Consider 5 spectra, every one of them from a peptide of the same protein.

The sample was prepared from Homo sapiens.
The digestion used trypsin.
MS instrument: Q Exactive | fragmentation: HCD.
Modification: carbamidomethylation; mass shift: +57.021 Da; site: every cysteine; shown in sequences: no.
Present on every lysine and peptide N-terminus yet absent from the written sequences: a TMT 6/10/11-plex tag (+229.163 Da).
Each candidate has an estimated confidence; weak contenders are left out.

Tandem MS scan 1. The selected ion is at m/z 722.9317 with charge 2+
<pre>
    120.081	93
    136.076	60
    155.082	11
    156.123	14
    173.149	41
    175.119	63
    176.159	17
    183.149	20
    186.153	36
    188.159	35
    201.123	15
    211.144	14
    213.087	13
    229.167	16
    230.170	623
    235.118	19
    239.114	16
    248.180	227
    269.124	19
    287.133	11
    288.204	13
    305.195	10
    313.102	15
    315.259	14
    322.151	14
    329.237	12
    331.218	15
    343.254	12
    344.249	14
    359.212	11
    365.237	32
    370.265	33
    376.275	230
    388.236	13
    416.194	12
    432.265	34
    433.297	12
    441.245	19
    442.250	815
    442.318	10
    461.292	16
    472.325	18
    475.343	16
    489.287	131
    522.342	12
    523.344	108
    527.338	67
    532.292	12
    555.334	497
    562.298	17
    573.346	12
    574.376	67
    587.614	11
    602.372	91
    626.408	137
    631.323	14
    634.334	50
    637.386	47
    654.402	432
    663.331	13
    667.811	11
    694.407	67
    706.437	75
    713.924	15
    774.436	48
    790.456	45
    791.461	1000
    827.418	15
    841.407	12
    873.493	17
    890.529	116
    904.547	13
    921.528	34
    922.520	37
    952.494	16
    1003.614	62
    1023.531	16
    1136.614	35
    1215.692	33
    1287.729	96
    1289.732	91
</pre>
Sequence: PDLVPGNFK
Match confidence: 99%
Other candidates: none in contention
Matched peaks: 120.081 -> F immonium, 155.082 -> internal-PG, 230.170 -> whole tag, 269.124 -> internal-PGN, 376.275 -> y1, 416.194 -> internal-PGNF, 442.250 -> b2, 523.344 -> y2, 527.338 -> a3, 555.334 -> b3, 626.408 -> a4, 637.386 -> y3, 654.402 -> b4, 694.407 -> y4, 713.924 -> prec-H2O++, 774.436 -> y5-NH3, 791.461 -> y5, 890.529 -> y6, 922.520 -> b7, 1003.614 -> y7

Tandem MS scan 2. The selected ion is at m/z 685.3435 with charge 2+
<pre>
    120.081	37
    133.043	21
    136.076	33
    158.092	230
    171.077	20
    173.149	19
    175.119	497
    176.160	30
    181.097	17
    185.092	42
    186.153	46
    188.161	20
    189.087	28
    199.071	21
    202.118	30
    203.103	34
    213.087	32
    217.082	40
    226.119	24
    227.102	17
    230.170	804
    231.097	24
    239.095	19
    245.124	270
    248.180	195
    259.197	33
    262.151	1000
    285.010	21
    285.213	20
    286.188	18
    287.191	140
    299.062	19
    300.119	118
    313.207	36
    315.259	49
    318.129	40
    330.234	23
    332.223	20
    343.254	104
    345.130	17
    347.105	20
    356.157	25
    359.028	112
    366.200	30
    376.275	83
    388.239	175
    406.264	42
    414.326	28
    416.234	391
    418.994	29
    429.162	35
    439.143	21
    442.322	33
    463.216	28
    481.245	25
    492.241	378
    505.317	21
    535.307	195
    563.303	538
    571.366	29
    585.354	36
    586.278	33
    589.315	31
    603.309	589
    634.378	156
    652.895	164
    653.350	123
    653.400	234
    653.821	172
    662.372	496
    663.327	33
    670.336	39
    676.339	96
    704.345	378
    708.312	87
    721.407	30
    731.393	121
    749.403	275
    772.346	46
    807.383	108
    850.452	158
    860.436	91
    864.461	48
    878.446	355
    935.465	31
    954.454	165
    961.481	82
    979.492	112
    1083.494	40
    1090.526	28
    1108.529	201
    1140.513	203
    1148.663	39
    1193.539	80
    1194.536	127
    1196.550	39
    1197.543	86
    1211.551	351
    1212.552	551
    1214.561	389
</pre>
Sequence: GEFVSETESR
Match confidence: 99%
Other candidates: none in contention
Matched peaks: 120.081 -> F immonium, 158.092 -> y1-NH3, 175.119 -> y1, 189.087 -> internal-SE-CO, 199.071 -> internal-SE-H2O, 203.103 -> internal-ET-CO, 213.087 -> internal-ET-H2O, 217.082 -> internal-SE, 230.170 -> whole tag, 231.097 -> internal-ET, 245.124 -> y2-NH3, 259.197 -> a1, 262.151 -> y2, 287.191 -> b1, 300.119 -> internal-SET-H2O, 318.129 -> internal-SET, 388.239 -> a2, 416.234 -> b2, 463.216 -> internal-EFVS, 492.241 -> y4, 535.307 -> a3, 563.303 -> b3, 634.378 -> a4, 662.372 -> b4, 676.339 -> prec-H2O++, 708.312 -> y6, 721.407 -> a5, 731.393 -> b5-H2O, 749.403 -> b5, 807.383 -> y7, 850.452 -> a6, 860.436 -> b6-H2O, 878.446 -> b6, 954.454 -> y8, 961.481 -> b7-H2O, 979.492 -> b7, 1083.494 -> y9, 1090.526 -> b8-H2O, 1108.529 -> b8

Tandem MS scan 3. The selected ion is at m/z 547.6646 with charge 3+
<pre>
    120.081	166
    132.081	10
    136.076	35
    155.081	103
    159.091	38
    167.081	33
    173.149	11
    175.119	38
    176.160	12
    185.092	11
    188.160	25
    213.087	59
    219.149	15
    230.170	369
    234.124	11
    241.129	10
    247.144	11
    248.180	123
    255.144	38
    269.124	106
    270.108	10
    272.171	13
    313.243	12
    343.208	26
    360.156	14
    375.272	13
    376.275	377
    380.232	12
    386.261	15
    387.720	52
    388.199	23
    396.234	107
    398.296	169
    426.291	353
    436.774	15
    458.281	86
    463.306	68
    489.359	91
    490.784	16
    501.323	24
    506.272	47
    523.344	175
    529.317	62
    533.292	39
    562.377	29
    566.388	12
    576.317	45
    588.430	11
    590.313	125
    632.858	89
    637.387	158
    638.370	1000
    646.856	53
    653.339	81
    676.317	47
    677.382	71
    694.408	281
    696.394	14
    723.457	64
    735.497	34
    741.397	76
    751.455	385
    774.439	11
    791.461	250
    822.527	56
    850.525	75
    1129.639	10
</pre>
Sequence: PVPDLVPGNFK
Match confidence: 99%
Other candidates: none in contention
Matched peaks: 120.081 -> F immonium, 155.081 -> internal-PG, 185.092 -> internal-PD-CO, 213.087 -> internal-PD, 230.170 -> whole tag, 269.124 -> internal-PGN, 376.275 -> y1, 387.720 -> y5-NH3++, 396.234 -> y5++, 398.296 -> a2, 426.291 -> b2, 523.344 -> b3, 637.387 -> y3, 638.370 -> b4, 677.382 -> y4-NH3, 694.408 -> y4, 723.457 -> a5, 751.455 -> b5, 774.439 -> y5-NH3, 791.461 -> y5, 822.527 -> a6, 850.525 -> b6

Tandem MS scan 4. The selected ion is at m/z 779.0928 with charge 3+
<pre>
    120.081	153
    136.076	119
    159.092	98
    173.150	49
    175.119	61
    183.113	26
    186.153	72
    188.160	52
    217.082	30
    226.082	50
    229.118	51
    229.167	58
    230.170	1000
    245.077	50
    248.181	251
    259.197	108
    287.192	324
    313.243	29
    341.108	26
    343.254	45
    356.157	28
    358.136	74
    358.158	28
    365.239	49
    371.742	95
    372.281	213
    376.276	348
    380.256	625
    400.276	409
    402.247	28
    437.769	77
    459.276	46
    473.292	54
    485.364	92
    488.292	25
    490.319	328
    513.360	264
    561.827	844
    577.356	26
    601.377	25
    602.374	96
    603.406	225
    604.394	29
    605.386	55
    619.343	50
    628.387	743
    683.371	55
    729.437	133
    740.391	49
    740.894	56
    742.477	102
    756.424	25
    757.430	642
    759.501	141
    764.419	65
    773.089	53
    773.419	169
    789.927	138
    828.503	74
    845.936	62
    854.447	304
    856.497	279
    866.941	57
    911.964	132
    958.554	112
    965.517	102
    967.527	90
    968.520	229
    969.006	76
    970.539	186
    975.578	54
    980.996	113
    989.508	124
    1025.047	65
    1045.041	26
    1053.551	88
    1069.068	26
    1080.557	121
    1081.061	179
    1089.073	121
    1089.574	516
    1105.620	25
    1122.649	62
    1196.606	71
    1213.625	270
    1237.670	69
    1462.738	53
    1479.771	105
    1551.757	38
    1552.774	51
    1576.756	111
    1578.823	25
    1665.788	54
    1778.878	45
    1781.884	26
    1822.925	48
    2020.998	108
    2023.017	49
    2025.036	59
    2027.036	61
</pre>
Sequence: GLIDEVNQDFTN(+0.98)RINK
Match confidence: 99%
Other candidates: none in contention
Matched peaks: 120.081 -> F immonium, 217.082 -> internal-TN(+0.98), 229.118 -> internal-ID, 230.170 -> whole tag, 245.077 -> internal-DE, 259.197 -> a1, 287.192 -> b1, 358.136 -> internal-NQD, 358.158 -> internal-IDE, 371.742 -> y4-NH3++, 372.281 -> a2, 376.276 -> y1, 380.256 -> y4++, 400.276 -> b2, 437.769 -> y5++, 473.292 -> y2-NH3, 485.364 -> a3, 488.292 -> y6++, 490.319 -> y2, 513.360 -> b3, 561.827 -> y7++, 603.406 -> y3, 619.343 -> y8++, 628.387 -> b4, 683.371 -> y9++, 729.437 -> a5, 740.391 -> y10++, 740.894 -> y10++ isotope, 742.477 -> y4-NH3, 757.430 -> b5, 759.501 -> y4, 773.089 -> prec-H2O+++, 773.419 -> prec-NH3+++, 789.927 -> y11++, 828.503 -> a6, 845.936 -> y12-NH3++, 854.447 -> y12++, 856.497 -> b6, 866.941 -> b13++, 911.964 -> y13++, 958.554 -> y6-NH3, 970.539 -> b7, 975.578 -> y6, 1025.047 -> y15++, 1105.620 -> y7-NH3, 1122.649 -> y7, 1196.606 -> b9-NH3, 1213.625 -> b9, 1237.670 -> y8, 1462.738 -> y10-NH3, 1479.771 -> y10, 1576.756 -> b12, 1822.925 -> y13

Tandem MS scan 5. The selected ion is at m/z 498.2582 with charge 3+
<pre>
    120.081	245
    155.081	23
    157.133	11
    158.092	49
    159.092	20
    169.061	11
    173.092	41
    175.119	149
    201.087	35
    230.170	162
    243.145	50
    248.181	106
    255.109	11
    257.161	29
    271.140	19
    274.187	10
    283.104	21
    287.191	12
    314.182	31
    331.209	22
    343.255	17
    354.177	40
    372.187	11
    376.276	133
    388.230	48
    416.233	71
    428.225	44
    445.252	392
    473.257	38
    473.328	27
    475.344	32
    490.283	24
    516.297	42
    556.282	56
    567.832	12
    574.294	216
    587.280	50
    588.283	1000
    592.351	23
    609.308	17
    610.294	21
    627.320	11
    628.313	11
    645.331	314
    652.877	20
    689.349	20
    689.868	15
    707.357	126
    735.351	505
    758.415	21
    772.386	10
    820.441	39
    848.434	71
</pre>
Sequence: GEGDFLAEGGGVR
Match confidence: 99%
Other candidates: none in contention
Matched peaks: 120.081 -> F immonium, 158.092 -> y1-NH3, 173.092 -> internal-AE-CO, 175.119 -> y1, 201.087 -> internal-AE, 230.170 -> whole tag, 257.161 -> y2-NH3, 271.140 -> internal-GGGV, 274.187 -> y2, 287.191 -> b1, 314.182 -> y3-NH3, 331.209 -> y3, 388.230 -> y4, 416.233 -> b2, 428.225 -> y5-NH3, 445.252 -> y5, 473.257 -> b3, 556.282 -> y6-H2O, 574.294 -> y6, 588.283 -> b4, 627.320 -> y7-H2O, 645.331 -> y7, 707.357 -> a5, 735.351 -> b5, 758.415 -> y8, 820.441 -> a6, 848.434 -> b6

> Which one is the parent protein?
Fibrinogen alpha chain (FGA, P02671).

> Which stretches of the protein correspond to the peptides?
GEGDFLAEGGGVR (23-35), GLIDEVNQDFTNRINK (72-87), PVPDLVPGNFK (228-238), PDLVPGNFK (230-238), GEFVSETESR (538-547).

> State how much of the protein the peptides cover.
6% coverage, from 50 of 866 residues.